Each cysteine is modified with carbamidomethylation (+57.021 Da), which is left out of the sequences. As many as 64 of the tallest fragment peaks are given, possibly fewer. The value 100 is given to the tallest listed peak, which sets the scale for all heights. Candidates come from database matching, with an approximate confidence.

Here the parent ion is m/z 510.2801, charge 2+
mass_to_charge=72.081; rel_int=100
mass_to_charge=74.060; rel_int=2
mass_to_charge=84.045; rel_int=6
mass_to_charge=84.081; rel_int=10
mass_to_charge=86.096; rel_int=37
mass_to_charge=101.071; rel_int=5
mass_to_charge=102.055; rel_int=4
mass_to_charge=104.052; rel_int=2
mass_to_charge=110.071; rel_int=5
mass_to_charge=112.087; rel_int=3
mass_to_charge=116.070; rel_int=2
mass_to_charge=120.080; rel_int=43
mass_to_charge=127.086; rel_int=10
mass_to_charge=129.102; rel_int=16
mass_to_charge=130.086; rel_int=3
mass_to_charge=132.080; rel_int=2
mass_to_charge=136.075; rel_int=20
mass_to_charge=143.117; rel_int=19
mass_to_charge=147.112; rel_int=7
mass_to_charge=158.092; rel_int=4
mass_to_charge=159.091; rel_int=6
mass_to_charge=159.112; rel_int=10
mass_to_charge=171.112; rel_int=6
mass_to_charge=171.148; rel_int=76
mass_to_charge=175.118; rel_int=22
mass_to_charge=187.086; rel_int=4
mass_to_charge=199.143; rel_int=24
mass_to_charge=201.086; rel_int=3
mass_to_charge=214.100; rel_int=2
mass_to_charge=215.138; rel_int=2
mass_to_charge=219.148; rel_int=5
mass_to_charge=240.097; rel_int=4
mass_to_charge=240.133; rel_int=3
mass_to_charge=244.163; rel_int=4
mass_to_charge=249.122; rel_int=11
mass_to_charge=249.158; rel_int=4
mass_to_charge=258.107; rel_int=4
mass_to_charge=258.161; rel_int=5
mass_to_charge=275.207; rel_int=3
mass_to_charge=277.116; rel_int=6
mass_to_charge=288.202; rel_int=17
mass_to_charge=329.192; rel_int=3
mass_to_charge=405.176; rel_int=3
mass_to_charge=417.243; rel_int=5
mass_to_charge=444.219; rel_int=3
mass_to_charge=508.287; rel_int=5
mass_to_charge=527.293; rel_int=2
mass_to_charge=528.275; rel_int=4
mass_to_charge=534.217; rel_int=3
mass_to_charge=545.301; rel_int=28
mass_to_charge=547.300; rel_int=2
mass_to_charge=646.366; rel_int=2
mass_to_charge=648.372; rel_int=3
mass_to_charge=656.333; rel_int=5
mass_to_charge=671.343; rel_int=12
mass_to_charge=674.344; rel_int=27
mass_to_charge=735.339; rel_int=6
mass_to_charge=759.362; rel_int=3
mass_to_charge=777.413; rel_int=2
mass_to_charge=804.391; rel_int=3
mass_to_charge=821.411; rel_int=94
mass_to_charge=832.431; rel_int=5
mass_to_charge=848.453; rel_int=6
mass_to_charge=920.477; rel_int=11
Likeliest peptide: VVFEQELR - 99%
PTMs: none | Calculated mass: 1018.5447 Da | Share of listed intensity explained: 73% | Bond coverage: 7 of 7 | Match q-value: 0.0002 | Protein: MICOS complex subunit MIC60 (MEDL_49631, A0A8S3TUH2) | Residues: 428-435 | Protein's organism: Mytilus edulis | Neutral mass: 1018.546 Da | Order not fixed by the main ion series: none
Identified fragments: imm. V at 72.081; imm. E-H2O at 84.045; imm. L/I at 86.096; imm. Q at 101.071; imm. E at 102.055; imm. R-NH3 at 112.087; imm. F at 120.080; y1-NH3+ at 158.092; a2+ at 171.148; y1+ at 175.118; b2+ at 199.143; int EQ-H2O at 240.097; int FE-CO at 249.122; int EQ at 258.107; int FE at 277.116; y2+ at 288.202; int FEQ at 405.176; y3+ at 417.243; y4-H2O+ at 527.293; y4-NH3+ at 528.275; int FEQE at 534.217; y4+ at 545.301; y5-H2O+ at 656.333; y5+ at 674.344; y6-NH3+ at 804.391; y6+ at 821.411; y7+ at 920.477

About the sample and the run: This one is from Mytilus edulis. The digesting enzyme was trypsin. The measurements were made on Q Exactive.